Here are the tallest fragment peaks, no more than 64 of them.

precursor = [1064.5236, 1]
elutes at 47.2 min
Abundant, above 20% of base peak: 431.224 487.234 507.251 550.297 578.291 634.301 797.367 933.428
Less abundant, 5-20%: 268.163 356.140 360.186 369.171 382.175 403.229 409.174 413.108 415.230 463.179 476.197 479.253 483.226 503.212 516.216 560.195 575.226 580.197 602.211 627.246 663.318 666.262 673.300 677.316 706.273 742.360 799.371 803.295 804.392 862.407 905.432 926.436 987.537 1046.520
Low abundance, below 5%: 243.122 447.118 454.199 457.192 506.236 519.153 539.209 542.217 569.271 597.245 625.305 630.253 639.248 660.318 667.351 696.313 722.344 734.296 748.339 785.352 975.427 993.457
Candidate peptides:
  APVYFPEEL, 0.99
PTMs: none
Molecular formula: C52H73N9O15
Protein's organism: Homo sapiens
Neutral mass: 1063.516 Da
Residues whose order the peaks leave open: A1-V3, P6-E8
Peak identities:
268.163,b3
356.140,int PEE
360.186,int PVY
403.229,a4
431.224,b4
487.234,y4
503.212,int FPEE
507.251,int PVYF
550.297,a5
578.291,b5
634.301,y5
797.367,y6
905.432,a8
933.428,b8

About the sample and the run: Organism(s): Homo sapiens. Sample details: material: pleural effusion cells; clinical group: epithelioid malignant pleural mesothelioma; extract: HLA class I peptides (W6/32 immunoprecipitation). The experiment did not involve protease digestion of the sample. Mass spectrometer used: Bruker Daltonics timsTOF series.